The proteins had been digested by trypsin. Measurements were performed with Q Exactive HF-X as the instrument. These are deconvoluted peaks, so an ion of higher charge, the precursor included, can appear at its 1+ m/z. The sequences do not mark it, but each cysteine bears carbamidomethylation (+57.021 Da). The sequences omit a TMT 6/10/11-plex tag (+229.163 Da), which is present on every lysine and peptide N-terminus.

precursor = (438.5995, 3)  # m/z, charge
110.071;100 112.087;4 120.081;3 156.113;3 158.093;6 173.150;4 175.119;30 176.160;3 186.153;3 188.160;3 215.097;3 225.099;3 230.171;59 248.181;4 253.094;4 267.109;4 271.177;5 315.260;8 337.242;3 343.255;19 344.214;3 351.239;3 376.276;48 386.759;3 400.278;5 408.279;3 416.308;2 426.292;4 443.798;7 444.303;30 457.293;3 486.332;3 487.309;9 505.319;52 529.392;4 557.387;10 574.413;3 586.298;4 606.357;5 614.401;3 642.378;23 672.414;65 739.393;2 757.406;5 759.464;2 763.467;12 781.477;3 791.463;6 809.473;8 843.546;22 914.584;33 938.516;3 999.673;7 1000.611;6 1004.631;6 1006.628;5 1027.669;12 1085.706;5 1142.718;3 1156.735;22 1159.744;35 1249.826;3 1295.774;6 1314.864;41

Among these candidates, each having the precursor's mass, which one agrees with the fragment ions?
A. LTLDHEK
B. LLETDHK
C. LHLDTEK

A fits best. b and y ions with a match: 10 for A, 3 for B and 6 for C.

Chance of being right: 99%
Explained peaks: {"y1": 376.28, "y2": 505.32, "y3": 642.38, "y4": 757.41, "b1": 343.26, "b2": 444.30, "b3": 557.39, "b4": 672.41, "b5": 809.47, "b6": 938.52, "y2-H2O": 487.31, "y4-H2O": 739.39, "b2-H2O": 426.29, "b5-H2O": 791.46, "a1": 315.26, "a2": 416.31, "a3": 529.39, "a5": 781.48, "int(DH-CO)": 225.10, "int(DH)": 253.09, "int(HE)": 267.11, "immonium H": 110.07, "whole tag": 230.17}